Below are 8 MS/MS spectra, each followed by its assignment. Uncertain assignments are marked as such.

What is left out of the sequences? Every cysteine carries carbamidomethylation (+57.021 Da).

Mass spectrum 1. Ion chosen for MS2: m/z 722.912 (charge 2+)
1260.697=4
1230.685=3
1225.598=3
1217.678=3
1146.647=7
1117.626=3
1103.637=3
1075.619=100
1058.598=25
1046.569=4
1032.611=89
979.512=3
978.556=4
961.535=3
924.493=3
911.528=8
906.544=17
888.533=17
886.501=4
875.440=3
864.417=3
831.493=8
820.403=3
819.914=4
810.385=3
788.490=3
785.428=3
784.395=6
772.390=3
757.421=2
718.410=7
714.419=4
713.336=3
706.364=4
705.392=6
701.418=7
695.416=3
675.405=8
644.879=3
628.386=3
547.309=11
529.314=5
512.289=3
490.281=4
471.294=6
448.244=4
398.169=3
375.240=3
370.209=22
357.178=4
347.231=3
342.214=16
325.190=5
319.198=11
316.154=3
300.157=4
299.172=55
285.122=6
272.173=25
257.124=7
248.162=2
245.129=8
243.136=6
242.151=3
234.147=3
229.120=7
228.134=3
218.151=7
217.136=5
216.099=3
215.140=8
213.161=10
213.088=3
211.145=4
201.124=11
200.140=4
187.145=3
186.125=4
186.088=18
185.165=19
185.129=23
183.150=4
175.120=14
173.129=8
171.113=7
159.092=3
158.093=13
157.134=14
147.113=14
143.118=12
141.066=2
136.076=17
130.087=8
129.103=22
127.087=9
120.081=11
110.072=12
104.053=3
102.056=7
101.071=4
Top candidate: LANAPFIK[Carbamyl]VEATK
Assignment confidence: highly likely
Theoretical neutral mass: 1443.8086 Da; Matched intensity: 43%; Protein: ATP-dependent protease ATPase subunit HslU (hslU, A0A144L5S5); Measured neutral mass: 1443.809 Da
Fragment assignments:
* 1075.619 = y9
* 299.172 = b3
* 1058.598 = y9-NH3
* 185.129 = b2
* 129.103 = y1-H2O
* 370.209 = b4
* 342.214 = a4
* 157.134 = a2
* 147.113 = y1
* 120.081 = Imm-F
* 547.309 = y5
* 319.198 = y3
* 831.493 = y7
* 130.087 = y1-NH3
* 257.124 = internal-ANA
* 718.410 = y6
* 102.056 = Imm-E
* 1146.647 = y10
* 529.314 = internal-PFIK[Carbamyl]
* 1260.697 = y11
* 448.244 = y4
* 978.556 = y8
* 300.157 = internal-VEA
* 628.386 = internal-PFIK[Carbamyl]V
* 961.535 = y8-NH3
* 757.421 = internal-PFIK[Carbamyl]VE
* 248.162 = y2

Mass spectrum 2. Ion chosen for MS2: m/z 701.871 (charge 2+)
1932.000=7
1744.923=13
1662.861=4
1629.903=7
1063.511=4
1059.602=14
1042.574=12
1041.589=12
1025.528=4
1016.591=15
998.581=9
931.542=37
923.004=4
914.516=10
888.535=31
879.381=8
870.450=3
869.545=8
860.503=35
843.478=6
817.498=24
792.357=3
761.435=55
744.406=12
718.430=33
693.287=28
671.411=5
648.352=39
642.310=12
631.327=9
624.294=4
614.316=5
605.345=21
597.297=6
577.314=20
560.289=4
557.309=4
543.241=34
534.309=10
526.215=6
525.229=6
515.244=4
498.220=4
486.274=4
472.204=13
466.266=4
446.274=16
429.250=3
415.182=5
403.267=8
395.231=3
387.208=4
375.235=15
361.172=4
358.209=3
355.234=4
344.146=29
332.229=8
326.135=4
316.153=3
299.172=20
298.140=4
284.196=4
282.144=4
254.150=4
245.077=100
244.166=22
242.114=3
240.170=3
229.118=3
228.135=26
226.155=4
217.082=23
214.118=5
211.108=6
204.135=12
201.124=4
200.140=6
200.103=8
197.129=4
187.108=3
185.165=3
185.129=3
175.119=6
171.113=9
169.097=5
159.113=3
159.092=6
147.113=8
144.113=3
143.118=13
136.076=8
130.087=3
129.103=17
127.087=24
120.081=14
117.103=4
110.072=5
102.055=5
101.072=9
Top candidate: DEVQAVIAMAK[Carbamyl]GK
Assignment confidence: highly likely
Theoretical neutral mass: 1401.7286 Da; Matched intensity: 62%; Protein: Putative 4-hydroxy-4-methyl-2-oxoglutarate aldolase (HWQ14_06315, A0A7H8UD24); Measured neutral mass: 1401.727 Da
Fragment assignments:
* 245.077 = b2
* 761.435 = y7
* 648.352 = y6
* 931.542 = y9
* 860.503 = y8
* 543.241 = b5
* 344.146 = b3
* 228.135 = internal-VQ
* 217.082 = a2
* 299.172 = internal-VQA
* 577.314 = y5
* 129.103 = y1-H2O
* 446.274 = y4
* 375.235 = y3
* 1059.602 = y10
* 143.118 = internal-AV-CO
* 472.204 = b4
* 1042.574 = y10-NH3
* 744.406 = y7-NH3
* 642.310 = b6
* 204.135 = y2
* 914.516 = y9-NH3
* 171.113 = internal-AV
* 101.072 = Imm-Q
* 631.327 = y6-NH3
* 200.103 = internal-QA
* 147.113 = y1
* 525.229 = b5-H2O
* 843.478 = y8-NH3
* 200.140 = internal-VQ-CO
* 526.215 = b5-NH3
* 211.108 = internal-EV-H2O
* 614.316 = a6
* 102.055 = Imm-E
* 355.234 = internal-AVIA
* 560.289 = y5-NH3
* 326.135 = b3-H2O
* 284.196 = internal-AVI
* 201.124 = internal-EV-CO
* 624.294 = b6-H2O
* 515.244 = a5
* 387.208 = internal-IAMA
* 130.087 = y1-NH3
* 429.250 = y4-NH3
* 229.118 = internal-EV
* 358.209 = y3-NH3
* 187.108 = y2-NH3
* 316.153 = a3
* 185.129 = internal-IA

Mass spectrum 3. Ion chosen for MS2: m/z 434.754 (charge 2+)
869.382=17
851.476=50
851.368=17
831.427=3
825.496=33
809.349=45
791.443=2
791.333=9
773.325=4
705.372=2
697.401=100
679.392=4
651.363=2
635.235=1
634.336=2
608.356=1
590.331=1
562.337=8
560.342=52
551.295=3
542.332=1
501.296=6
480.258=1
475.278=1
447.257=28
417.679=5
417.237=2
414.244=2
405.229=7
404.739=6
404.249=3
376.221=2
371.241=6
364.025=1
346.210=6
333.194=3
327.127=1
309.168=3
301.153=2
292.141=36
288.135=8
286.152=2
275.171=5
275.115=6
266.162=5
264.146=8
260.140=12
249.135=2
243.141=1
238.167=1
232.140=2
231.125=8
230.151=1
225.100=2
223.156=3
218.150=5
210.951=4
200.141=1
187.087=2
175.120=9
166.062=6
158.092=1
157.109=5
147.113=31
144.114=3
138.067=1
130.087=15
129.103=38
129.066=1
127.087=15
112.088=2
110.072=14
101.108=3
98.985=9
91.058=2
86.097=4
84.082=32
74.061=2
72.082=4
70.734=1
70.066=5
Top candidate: K[Carbamyl]HITAGAK
Assignment confidence: more likely than not
Also possible: [Carbamyl]-KHITAGAK, less likely
Measured neutral mass: 867.493 Da
Fragment assignments for the leading candidate:
* 697.401 = y7
* 560.342 = y6
* 129.103 = y1-H2O
* 292.141 = b2-NH3
* 84.082 = Imm-K-NH3
* 147.113 = y1
* 447.257 = y5
* 130.087 = y1-NH3
* 110.072 = Imm-H
* 405.229 = b3-NH3
* 346.210 = y4
* 218.150 = y2
* 275.171 = y3
* 679.392 = y7-H2O
* 86.097 = Imm-L/I
* 309.168 = b2
* 144.114 = a1
* 101.108 = Imm-K
* 705.372 = b7-NH3
* 301.153 = internal-TAGA
* 634.336 = b6-NH3
* 74.061 = Imm-T
* 651.363 = b6
* 129.066 = internal-AG
* 200.141 = y2-H2O
* 542.332 = y6-H2O

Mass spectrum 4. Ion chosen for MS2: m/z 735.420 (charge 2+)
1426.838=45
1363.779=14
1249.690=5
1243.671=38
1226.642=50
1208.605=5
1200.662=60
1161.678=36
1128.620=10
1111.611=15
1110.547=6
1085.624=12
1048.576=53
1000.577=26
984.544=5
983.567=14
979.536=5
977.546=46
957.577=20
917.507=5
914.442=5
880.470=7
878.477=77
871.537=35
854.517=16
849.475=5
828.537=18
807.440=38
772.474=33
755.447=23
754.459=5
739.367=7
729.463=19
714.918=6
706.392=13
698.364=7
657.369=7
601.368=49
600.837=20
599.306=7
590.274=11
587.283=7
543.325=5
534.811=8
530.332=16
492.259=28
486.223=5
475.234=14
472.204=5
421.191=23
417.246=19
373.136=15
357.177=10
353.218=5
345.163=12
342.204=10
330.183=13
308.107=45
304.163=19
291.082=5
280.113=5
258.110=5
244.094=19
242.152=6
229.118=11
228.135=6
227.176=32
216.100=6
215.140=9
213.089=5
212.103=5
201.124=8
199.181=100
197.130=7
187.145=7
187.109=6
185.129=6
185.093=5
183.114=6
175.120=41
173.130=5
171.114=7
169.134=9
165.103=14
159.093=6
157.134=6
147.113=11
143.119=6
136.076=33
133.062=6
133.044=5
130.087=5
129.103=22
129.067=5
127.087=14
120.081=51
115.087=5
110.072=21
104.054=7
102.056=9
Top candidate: IIDQEVK[Carbamyl]ALIER
Assignment confidence: highly likely
Theoretical neutral mass: 1468.8249 Da; Matched intensity: 35%; Measured neutral mass: 1468.825 Da
Fragment assignments:
* 199.181 = a2
* 1226.642 = y10-NH3
* 601.368 = y5
* 175.120 = y1
* 1243.671 = y10
* 871.537 = y7
* 772.474 = y6
* 227.176 = b2
* 1000.577 = y8
* 755.447 = y6-NH3
* 304.163 = y2
* 417.246 = y3
* 530.332 = y4
* 854.517 = y7-NH3
* 373.136 = internal-DQE
* 1111.611 = y9-NH3
* 983.567 = y8-NH3
* 357.177 = internal-IDQ
* 342.204 = b3
* 102.056 = Imm-E
* 599.306 = b5
* 486.223 = internal-IDQE
* 754.459 = y6-H2O
* 472.204 = internal-DQEV

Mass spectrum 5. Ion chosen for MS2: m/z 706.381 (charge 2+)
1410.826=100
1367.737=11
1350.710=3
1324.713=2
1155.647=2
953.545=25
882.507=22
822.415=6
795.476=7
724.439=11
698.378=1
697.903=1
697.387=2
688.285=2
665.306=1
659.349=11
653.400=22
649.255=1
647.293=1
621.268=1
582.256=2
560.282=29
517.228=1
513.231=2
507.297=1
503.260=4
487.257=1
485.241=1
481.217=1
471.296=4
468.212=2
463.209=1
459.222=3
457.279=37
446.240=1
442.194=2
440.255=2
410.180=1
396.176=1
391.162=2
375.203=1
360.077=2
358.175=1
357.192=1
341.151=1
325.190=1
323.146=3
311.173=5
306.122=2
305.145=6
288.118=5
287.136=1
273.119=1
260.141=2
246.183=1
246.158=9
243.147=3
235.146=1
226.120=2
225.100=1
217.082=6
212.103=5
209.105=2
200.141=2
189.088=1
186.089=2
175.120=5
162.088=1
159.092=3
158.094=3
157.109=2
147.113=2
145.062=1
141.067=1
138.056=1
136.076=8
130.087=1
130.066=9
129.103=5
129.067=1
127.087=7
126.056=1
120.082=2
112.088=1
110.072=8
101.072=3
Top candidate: TDAK[Carbamyl]ASAAPVPNVK
Assignment confidence: highly likely
Theoretical neutral mass: 1410.7467 Da; Matched intensity: 35%; Measured neutral mass: 1410.747 Da
Fragment assignments:
* 457.279 = y4
* 953.545 = y10
* 882.507 = y9
* 653.400 = y6
* 724.439 = y7
* 795.476 = y8
* 217.082 = b2
* 288.118 = b3
* 129.103 = y1-H2O
* 311.173 = internal-VPN
* 459.222 = b4
* 513.231 = b5-NH3
* 442.194 = b4-NH3
* 147.113 = y1
* 440.255 = y4-NH3
* 130.087 = y1-NH3
* 246.183 = y2
* 189.088 = a2
* 358.175 = internal-DAK[Carbamyl]
* 507.297 = internal-PVPNV

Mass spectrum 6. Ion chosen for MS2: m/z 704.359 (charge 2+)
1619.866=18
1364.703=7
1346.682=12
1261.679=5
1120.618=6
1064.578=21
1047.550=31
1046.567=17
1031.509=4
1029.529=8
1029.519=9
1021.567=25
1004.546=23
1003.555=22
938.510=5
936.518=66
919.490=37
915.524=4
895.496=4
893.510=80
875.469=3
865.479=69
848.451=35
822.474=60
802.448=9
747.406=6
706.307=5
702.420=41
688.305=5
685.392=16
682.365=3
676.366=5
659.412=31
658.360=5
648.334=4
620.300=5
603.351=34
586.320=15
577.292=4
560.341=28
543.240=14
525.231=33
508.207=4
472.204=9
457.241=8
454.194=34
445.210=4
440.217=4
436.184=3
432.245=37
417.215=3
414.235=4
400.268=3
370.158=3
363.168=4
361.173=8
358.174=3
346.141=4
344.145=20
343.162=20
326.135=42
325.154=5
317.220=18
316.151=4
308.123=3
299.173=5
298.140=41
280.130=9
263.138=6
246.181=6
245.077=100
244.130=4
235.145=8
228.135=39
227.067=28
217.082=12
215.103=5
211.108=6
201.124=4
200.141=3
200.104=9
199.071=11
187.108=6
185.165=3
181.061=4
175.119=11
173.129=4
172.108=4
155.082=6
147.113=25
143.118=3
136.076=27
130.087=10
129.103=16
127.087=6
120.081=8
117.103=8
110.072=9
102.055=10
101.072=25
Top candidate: EDVQAYVK[Carbamyl]DAVK
Assignment confidence: highly likely
Theoretical neutral mass: 1406.7042 Da; Matched intensity: 63%; Measured neutral mass: 1406.703 Da
Fragment assignments:
* 245.077 = b2
* 865.479 = y7
* 936.518 = y8
* 326.135 = b3-H2O
* 702.420 = y6
* 228.135 = internal-VQ
* 432.245 = y4
* 919.490 = y8-NH3
* 848.451 = y7-NH3
* 603.351 = y5
* 454.194 = b4-H2O
* 525.231 = b5-H2O
* 1047.550 = y9-NH3
* 227.067 = b2-H2O
* 136.076 = Imm-Y
* 147.113 = y1
* 101.072 = Imm-Q
* 1064.578 = y9
* 344.145 = b3
* 343.162 = internal-DVQ
* 317.220 = y3
* 1046.567 = y9-H2O
* 129.103 = y1-H2O
* 685.392 = y6-NH3
* 586.320 = y5-NH3
* 543.240 = b5
* 217.082 = a2
* 102.055 = a1
* 130.087 = y1-NH3
* 472.204 = b4
* 200.104 = internal-QA
* 235.145 = internal-YV-CO
* 457.241 = internal-VK[Carbamyl]DA
* 187.108 = internal-DV-CO
* 246.181 = y2
* 263.138 = internal-YV
* 299.173 = internal-VQA
* 215.103 = internal-DV
* 688.305 = b6-H2O
* 706.307 = b6
* 414.235 = y4-H2O
* 172.108 = internal-QA-CO
* 363.168 = internal-QAY
* 316.151 = a3
* 358.174 = internal-K[Carbamyl]DA
* 200.141 = internal-VQ-CO

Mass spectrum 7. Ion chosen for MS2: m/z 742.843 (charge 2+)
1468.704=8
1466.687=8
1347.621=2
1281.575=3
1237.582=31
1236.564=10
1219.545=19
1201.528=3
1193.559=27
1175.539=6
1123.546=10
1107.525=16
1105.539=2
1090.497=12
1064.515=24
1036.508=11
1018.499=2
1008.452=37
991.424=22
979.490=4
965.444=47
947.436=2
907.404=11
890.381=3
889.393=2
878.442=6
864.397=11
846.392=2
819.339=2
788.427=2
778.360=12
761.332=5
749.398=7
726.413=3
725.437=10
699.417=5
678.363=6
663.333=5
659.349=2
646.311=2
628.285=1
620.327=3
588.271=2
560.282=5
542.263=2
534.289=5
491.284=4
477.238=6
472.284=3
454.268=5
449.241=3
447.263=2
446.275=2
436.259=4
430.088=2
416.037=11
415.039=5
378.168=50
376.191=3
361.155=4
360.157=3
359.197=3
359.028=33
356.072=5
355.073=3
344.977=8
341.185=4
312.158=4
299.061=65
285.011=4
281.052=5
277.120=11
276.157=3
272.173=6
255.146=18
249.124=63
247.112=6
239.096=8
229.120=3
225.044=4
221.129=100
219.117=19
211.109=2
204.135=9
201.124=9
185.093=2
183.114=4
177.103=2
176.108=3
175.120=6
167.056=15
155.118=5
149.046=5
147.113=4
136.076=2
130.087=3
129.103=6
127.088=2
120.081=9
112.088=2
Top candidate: TFEVTEDESK[Carbamyl]EK
Assignment confidence: highly likely
Theoretical neutral mass: 1483.6678 Da; Matched intensity: 45%; Measured neutral mass: 1483.671 Da
Fragment assignments:
* 221.129 = a2
* 249.124 = b2
* 378.168 = b3
* 1008.452 = y8
* 991.424 = y8-NH3
* 1219.545 = y10-NH3
* 1107.525 = y9
* 778.360 = y6
* 1090.497 = y9-NH3
* 907.404 = y7
* 277.120 = internal-FE
* 1236.564 = y10
* 120.081 = Imm-F
* 201.124 = internal-VT
* 129.103 = y1-H2O
* 477.238 = b4
* 663.333 = y5
* 761.332 = y6-NH3
* 534.289 = y4
* 183.114 = internal-VT-H2O
* 147.113 = y1
* 276.157 = y2
* 376.191 = internal-FEV
* 360.157 = b3-H2O
* 449.241 = a4
* 130.087 = y1-NH3
* 890.381 = y7-NH3
* 229.120 = internal-EV
* 447.263 = y3
* 889.393 = y7-H2O
* 211.109 = internal-EV-H2O
* 646.311 = y5-NH3

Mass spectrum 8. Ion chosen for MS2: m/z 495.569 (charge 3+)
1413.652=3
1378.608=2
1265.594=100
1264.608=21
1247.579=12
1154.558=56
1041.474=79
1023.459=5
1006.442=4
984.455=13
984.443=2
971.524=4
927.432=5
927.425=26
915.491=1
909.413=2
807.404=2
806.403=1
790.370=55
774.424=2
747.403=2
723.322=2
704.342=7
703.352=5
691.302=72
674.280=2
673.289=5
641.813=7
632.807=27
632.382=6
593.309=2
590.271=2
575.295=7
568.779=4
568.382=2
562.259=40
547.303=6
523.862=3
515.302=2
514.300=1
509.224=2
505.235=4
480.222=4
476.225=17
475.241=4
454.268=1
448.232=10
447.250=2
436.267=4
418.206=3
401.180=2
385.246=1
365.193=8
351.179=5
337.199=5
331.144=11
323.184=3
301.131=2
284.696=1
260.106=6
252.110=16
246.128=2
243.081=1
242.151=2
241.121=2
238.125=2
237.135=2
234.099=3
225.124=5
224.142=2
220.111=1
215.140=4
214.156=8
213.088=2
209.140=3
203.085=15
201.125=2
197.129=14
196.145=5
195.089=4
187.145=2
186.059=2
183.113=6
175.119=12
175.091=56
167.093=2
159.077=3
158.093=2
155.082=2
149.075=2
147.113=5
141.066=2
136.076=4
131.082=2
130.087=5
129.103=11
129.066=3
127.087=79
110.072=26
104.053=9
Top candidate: AMQLGGHVEGSNER
Assignment confidence: almost certain
Theoretical neutral mass: 1483.6838 Da; Matched intensity: 70%; Measured neutral mass: 1483.685 Da
Fragment assignments:
* 1265.594 = y12-NH3
* 1041.474 = y10
* 691.302 = y6
* 1154.558 = y11
* 175.091 = a2
* 790.370 = y7
* 562.259 = y5
* 632.807 = y12-H2O^2+
* 927.425 = y8
* 110.072 = Imm-H
* 1264.608 = y12-H2O
* 252.110 = internal-GGH
* 203.085 = b2
* 984.455 = y9
* 175.119 = y1
* 331.144 = b3
* 104.053 = Imm-M
* 214.156 = internal-QL-CO
* 365.193 = internal-LGGH
* 641.813 = y12^2+
* 260.106 = internal-MQ
* 351.179 = internal-GGHV
* 1023.459 = y10-H2O
* 673.289 = y6-H2O
* 568.779 = y11-H2O^2+
* 505.235 = y4
* 195.089 = internal-GH
* 1413.652 = y13
* 418.206 = y3
* 209.140 = internal-HV-CO
* 237.135 = internal-HV
* 158.093 = y1-NH3
* 242.151 = internal-QL
* 909.413 = y8-H2O
* 401.180 = y3-NH3
* 167.093 = internal-GH-CO
* 674.280 = y6-NH3

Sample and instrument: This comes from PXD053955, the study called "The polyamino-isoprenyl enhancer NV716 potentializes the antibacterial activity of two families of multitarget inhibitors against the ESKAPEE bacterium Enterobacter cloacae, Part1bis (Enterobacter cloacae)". This one is from Enterobacter cloacae. The study tests whether the membrane-permeabilizing enhancer NV716 lets oxadiazolone (OX) and cyclipostin/cyclophostin (CyC) inhibitors act on Enterobacter cloacae. It identifies their protein targets by click-chemistry activity-based protein profiling. Cultures were treated with alkyne probes iBPyneOX or CyC32yne plus NV716, or DMSO plus NV716 as the control. Biotin-clicked proteins were enriched on streptavidin and compared by label-free quantification. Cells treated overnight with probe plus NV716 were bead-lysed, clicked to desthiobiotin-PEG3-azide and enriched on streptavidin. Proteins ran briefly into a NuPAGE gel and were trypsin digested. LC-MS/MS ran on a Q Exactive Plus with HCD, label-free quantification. Proteins were proteolysed with trypsin. Acquisition was done on Q Exactive Plus. Note that fragments of known charge are reported as if singly charged.